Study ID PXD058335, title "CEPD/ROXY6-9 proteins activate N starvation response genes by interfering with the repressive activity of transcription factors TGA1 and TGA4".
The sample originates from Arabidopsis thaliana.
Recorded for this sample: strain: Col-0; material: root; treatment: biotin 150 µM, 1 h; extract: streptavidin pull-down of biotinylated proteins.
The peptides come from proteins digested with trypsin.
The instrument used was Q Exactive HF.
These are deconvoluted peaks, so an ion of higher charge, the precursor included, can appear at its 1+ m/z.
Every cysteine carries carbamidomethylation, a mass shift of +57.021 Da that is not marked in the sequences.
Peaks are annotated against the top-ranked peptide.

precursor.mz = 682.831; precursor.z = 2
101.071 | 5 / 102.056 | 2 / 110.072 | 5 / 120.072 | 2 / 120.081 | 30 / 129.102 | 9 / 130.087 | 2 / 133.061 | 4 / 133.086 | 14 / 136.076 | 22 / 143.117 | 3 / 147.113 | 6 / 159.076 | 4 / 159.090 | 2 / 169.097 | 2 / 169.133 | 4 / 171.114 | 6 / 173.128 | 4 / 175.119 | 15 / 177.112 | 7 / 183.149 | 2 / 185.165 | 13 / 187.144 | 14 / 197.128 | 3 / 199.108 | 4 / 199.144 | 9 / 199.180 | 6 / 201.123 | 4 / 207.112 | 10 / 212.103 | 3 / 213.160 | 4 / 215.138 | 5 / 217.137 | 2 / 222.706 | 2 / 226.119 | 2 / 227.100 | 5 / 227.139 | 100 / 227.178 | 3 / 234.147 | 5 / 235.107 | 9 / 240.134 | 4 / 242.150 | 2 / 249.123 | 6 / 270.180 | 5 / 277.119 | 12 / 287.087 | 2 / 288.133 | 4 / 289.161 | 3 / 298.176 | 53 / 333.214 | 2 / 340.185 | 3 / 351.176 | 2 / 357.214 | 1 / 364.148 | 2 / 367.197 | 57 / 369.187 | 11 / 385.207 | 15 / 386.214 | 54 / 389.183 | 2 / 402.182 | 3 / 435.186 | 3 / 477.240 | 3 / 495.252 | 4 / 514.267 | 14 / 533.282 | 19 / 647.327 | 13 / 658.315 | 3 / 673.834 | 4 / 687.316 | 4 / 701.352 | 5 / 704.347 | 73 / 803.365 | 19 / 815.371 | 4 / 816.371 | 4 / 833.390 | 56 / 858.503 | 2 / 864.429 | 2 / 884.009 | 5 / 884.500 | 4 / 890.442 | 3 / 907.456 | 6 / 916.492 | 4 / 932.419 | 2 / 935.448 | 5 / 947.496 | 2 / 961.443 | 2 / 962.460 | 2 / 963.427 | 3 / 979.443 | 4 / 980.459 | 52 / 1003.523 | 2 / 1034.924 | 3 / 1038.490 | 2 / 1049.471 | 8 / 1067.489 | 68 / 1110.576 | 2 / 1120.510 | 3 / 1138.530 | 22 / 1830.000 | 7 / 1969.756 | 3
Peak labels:
y1 175.119
y2 289.161
y3 386.214
y4 533.282
y5 647.327
y6 704.347
y7 833.390
y8 980.459
y9 1067.489
y10 1138.530
b2 227.139
b3 298.176
b4 385.207
b9 979.443
y3-NH3 369.187
y6-NH3 687.316
y7-NH3 816.371
y8-NH3 963.427
y9-H2O 1049.471
y10-H2O 1120.510
b4-H2O 367.197
b5-H2O 514.267
b9-H2O 961.443
a2 199.144
a3 270.180
a4 357.214
int(VA-CO) 143.117
int(AS) 159.076
int(VA) 171.114
int(SF-CO) 207.112
int(PN) 212.103
int(SF) 235.107
int(FE-CO) 249.123
int(FE) 277.119
int(SFE) 364.148
int(ASFE) 435.186
immonium E 102.056
immonium F 120.081
Candidate: [Formyl]-VVASFEGNFPNR
Probability: 90%
Formula: C61H89N17O19; Theoretical neutral mass: 1363.6521 Da; Matched intensity: 73%; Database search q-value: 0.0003; Observed mass: 1363.647 Da